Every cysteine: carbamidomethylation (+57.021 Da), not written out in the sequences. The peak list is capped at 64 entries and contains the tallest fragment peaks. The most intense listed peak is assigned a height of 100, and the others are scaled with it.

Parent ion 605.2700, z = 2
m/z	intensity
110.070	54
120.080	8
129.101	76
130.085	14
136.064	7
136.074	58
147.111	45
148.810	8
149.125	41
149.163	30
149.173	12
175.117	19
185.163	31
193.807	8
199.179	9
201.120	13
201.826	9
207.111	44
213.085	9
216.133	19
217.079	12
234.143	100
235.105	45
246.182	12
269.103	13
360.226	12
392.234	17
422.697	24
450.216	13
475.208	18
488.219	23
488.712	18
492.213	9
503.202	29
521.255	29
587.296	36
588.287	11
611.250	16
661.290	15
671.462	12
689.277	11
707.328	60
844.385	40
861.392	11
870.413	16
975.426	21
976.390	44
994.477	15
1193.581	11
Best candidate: YAMHWATDSK
Confidence: 0.99
Could also be: none found
Mods: none | Elemental formula: C54H76N14O16S | Calculated mass: 1208.5284 Da | Intensity explained: 66% | Cleavages seen: 7 of 9 | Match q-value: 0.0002 | Protein: Guanine nucleotide-binding protein G(I)/G(S)/G(T) subunit beta-3 (GNB3, P16520) | Organism: Homo sapiens | Measured neutral mass: 1208.525 Da | Specificity: one end was not made by the enzyme
Peak identities:
110.070,Imm-H
129.101,y1-H2O
130.085,y1-NH3
136.074,Imm-Y
147.111,y1
207.111,a2
216.133,y2-H2O
217.079,int(TD)
234.143,y2
235.105,b2
269.103,int(MH)
422.697,y7 2+
450.216,y4
475.208,a4
488.219,y8 2+
503.202,b4
521.255,y5
689.277,b5
707.328,y6
844.385,y7
975.426,y8
976.390,b8

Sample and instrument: Taxonomy: Homo sapiens. The sample: material: retinal pigment epithelium, organelle-enriched fraction; clinical group: early AMD (Minnesota Grading System stage 2). Proteins were cut into peptides with trypsin. Run on Orbitrap Fusion Lumos.